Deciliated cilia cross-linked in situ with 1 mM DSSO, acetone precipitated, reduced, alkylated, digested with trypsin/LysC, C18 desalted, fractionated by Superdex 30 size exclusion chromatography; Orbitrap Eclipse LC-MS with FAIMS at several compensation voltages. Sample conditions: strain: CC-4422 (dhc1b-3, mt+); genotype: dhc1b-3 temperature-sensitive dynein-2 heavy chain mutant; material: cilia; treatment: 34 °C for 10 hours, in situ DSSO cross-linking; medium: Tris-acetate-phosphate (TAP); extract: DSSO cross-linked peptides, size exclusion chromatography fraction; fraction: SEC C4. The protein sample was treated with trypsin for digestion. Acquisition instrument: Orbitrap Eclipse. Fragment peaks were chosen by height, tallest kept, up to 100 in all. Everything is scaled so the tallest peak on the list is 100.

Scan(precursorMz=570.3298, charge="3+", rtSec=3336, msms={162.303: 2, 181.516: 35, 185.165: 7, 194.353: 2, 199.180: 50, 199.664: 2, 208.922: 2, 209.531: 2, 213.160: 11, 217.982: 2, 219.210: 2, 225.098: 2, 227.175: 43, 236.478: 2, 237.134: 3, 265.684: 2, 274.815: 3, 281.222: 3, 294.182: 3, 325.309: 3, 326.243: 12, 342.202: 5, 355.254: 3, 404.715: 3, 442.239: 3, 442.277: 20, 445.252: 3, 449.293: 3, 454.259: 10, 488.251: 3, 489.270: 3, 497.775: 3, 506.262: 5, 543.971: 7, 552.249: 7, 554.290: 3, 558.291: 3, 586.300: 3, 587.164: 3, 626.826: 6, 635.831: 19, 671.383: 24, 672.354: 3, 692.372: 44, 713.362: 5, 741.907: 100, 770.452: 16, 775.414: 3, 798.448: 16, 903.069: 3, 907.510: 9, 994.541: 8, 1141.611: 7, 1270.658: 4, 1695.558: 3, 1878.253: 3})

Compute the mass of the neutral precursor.
1707.968 Da = 3 × (m/z − 1.00728).

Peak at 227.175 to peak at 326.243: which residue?
Gap 99.068: valine (V), residue mass 99.068.

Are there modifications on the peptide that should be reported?
Negative.

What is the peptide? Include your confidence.
LLVLEFSHVTQPGLR
Certainty: 99%
Alternatives: none close

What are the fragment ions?
y4 442.28, y6 671.38, y7 770.45, y8 907.51, y8(2+) 454.26, y9 994.54, y9(2+) 497.78, y10 1141.61, y11 1270.66, y11(2+) 635.83, y12(2+) 692.37, y13(2+) 741.91, y14(2+) 798.45, b2 227.18, b3 326.24, y8-H2O(2+) 445.25, y11-H2O(2+) 626.83, a2 199.18, internal LV-CO 185.17, internal LV 213.16, internal SH 225.10, internal HV 237.13, internal VLE 342.20, internal VLEF 489.27

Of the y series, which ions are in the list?
y4, y6, y7, y8, y9, y10, y11, y12, y13 and y14.

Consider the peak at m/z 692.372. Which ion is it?
Peak m/z 692.372 -> y12(2+): the last 12 residues (LEFSHVTQPGLR), charge 2+.